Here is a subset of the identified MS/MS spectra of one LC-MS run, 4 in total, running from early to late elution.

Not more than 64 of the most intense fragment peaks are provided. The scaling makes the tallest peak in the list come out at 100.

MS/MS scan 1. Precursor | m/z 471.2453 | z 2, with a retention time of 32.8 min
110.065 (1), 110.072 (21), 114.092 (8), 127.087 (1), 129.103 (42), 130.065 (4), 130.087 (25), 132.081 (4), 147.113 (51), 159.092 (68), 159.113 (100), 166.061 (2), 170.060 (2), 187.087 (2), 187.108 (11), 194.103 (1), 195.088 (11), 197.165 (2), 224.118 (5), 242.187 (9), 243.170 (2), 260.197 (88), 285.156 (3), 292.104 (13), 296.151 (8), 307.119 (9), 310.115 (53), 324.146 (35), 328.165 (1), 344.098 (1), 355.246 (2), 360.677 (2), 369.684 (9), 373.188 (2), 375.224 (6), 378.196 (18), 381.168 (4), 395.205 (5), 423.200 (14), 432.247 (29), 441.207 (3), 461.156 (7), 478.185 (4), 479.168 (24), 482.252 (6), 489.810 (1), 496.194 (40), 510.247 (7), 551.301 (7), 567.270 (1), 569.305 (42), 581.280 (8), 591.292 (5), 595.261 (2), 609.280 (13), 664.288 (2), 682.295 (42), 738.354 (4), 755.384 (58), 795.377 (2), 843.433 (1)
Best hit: SVWHGDIK (prob. 0.99)
Ion assignments:
110.072 Imm-H
129.103 y1-H2O
130.087 y1-NH3
147.113 y1
159.092 Imm-W
159.113 a2
187.108 b2
195.088 internal-HG
242.187 y2-H2O
243.170 y2-NH3
260.197 y2
285.156 y5²⁺
296.151 internal-WH-CO
310.115 internal-HGD
324.146 internal-WH
369.684 y6-NH3²⁺
373.188 b3
375.224 y3
378.196 y6²⁺
381.168 internal-WHG
423.200 internal-HGDI
432.247 y4
482.252 a4
496.194 internal-WHGD
510.247 b4
567.270 b5
569.305 y5
664.288 b6-H2O
682.295 b6
738.354 y6-NH3
755.384 y6
795.377 b7

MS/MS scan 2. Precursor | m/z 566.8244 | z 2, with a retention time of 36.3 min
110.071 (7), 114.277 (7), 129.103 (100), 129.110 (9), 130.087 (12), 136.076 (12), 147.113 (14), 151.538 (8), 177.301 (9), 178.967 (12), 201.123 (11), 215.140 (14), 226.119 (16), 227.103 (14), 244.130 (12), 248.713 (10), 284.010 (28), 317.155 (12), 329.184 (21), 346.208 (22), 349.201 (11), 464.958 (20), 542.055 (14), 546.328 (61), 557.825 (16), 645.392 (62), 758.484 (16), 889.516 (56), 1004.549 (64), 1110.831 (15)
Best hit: KDMLVSIQAK (prob. 0.99)
Ion assignments:
129.103 y1-H2O
130.087 y1-NH3
147.113 y1
201.123 y2-NH3
226.119 b2-H2O
227.103 b2-NH3
244.130 b2
329.184 y3-NH3
346.208 y3
546.328 y5
557.825 precursor-H2O²⁺
645.392 y6
758.484 y7
889.516 y8
1004.549 y9

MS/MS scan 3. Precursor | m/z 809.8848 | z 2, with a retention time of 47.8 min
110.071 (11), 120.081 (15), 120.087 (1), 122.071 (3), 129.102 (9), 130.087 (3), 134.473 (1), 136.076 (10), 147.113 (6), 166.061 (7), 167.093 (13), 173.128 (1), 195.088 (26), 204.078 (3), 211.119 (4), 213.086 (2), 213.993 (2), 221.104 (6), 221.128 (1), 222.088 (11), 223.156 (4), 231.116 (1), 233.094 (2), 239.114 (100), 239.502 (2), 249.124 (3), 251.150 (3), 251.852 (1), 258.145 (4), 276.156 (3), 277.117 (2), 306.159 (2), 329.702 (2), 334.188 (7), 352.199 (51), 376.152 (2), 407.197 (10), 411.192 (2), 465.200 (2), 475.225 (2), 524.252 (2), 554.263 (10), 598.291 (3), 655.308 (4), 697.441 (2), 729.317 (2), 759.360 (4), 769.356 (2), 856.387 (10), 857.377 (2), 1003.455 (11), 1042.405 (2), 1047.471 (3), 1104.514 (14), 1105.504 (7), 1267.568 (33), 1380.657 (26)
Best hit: THIYTFSNTFMEK (prob. 0.99)
Ion assignments:
110.071 Imm-H
120.081 Imm-F
129.102 y1-H2O
130.087 y1-NH3
136.076 Imm-Y
147.113 y1
211.119 a2
221.104 b2-H2O
221.128 internal-TF-CO
223.156 internal-HI-CO
239.114 b2
249.124 internal-TF
251.150 internal-HI
258.145 y2-H2O
276.156 y2
334.188 b3-H2O
352.199 b3
407.197 y3
524.252 b9-H2O²⁺
554.263 y4
655.308 y5
759.360 y12²⁺
769.356 y6
856.387 y7
1003.455 y8
1104.514 y9
1267.568 y10
1380.657 y11

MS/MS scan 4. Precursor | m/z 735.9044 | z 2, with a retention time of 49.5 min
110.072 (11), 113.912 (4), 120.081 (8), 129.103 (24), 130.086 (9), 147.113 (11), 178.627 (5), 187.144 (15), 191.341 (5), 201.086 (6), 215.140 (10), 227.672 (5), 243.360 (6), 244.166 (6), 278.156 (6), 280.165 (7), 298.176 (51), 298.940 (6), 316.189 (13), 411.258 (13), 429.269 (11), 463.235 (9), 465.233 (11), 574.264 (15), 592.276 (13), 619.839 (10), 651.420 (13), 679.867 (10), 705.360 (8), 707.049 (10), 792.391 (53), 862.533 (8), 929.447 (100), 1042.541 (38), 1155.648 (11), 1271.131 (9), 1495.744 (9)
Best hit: ITTLLHSLEQGMK (prob. 0.99)
Ion assignments:
110.072 Imm-H
129.103 y1-H2O
130.086 y1-NH3
147.113 y1
187.144 a2
215.140 b2
278.156 y2
298.176 b3-H2O
316.189 b3
411.258 b4-H2O
429.269 b4
463.235 y4
465.233 y8²⁺
574.264 y5-H2O
592.276 y5
619.839 y11-H2O²⁺
705.360 y6
792.391 y7
929.447 y8
1042.541 y9

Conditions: Sample source (organism): Homo sapiens. The method of fragmentation was HCD.